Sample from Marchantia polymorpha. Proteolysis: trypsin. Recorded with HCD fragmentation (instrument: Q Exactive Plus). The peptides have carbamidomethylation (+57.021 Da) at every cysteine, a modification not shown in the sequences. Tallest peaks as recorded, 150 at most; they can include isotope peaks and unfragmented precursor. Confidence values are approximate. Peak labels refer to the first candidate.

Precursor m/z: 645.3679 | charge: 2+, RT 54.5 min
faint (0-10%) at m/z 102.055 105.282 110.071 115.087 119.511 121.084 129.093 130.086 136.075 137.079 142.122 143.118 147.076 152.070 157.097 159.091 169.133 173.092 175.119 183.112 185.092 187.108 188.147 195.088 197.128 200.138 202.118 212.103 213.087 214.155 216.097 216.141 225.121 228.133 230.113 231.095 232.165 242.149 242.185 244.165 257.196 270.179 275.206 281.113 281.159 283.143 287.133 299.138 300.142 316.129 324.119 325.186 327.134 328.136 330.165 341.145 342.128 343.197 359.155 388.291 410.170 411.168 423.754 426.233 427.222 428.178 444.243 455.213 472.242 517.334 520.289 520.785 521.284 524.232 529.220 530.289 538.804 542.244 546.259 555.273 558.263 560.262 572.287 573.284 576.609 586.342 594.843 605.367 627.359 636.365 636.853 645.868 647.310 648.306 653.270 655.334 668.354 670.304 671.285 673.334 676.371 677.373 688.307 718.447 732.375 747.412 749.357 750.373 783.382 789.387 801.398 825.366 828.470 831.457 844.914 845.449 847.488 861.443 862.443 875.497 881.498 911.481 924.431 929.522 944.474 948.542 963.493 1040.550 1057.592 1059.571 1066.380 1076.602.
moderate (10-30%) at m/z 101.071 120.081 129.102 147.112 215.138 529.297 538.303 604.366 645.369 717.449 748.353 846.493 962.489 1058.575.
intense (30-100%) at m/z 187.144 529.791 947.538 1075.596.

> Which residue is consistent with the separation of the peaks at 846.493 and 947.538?
A residue mass of 101.048, that of threonine (T), matches the observed gap of 101.045.

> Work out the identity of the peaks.
  147.112 y1
  275.206 y2
  388.291 y3
  517.334 y4
  604.366 y5
  717.449 y6
  846.493 y7
  947.538 y8
  1075.596 y9
  538.303 y9^2
  594.843 y10^2
  215.138 b2
  343.197 b3
  444.243 b4
  573.284 b5
  129.102 y1-H2O
  130.086 y1-NH3
  257.196 y2-H2O
  929.522 y8-H2O
  1057.592 y9-H2O
  1058.575 y9-NH3
  529.297 y9-H2O^2
  529.791 y9-NH3^2
  197.128 b2-H2O
  325.186 b3-H2O
  426.233 b4-H2O
  427.222 b4-NH3
  555.273 b5-H2O
  668.354 b6-H2O
  187.144 a2
  636.365 precursor-H2O^2
  636.853 precursor-NH3^2
  645.369 precursor^2
  202.118 internal-QT-CO
  212.103 internal-QT-H2O
  213.087 internal-TE-H2O
  214.155 internal-IQ-CO
  230.113 internal-QT
  231.095 internal-TE
  242.149 internal-IQ
  242.185 internal-LK
  330.165 internal-EIS
  341.145 internal-QTE-H2O
  359.155 internal-QTE
  472.242 internal-IQTE
  101.071 Imm-Q
  102.055 Imm-E
  188.147 a2 13C
  216.141 b2 13C
  530.289 y9-NH3^2 13C
  538.804 y9^2 13C
  605.367 y5 13C
  645.868 precursor^2 13C
  718.447 y6 13C
  948.542 y8 13C
  1059.571 y9-NH3 13C
  1076.602 y9 13C

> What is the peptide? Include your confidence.
1) TIQTEISELKK, 99%

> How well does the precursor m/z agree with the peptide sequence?
The error is -2.0 ppm, given a calculated m/z of 645.3692.

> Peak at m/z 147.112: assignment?
m/z 147.112 is due to y1, that is, the last residue (K), charge 1+.

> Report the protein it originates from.
Uncharacterized protein (Mp_3g18960, A0AAF6B2D4), residues 160 to 170; it is shared, with other genes numbering 1.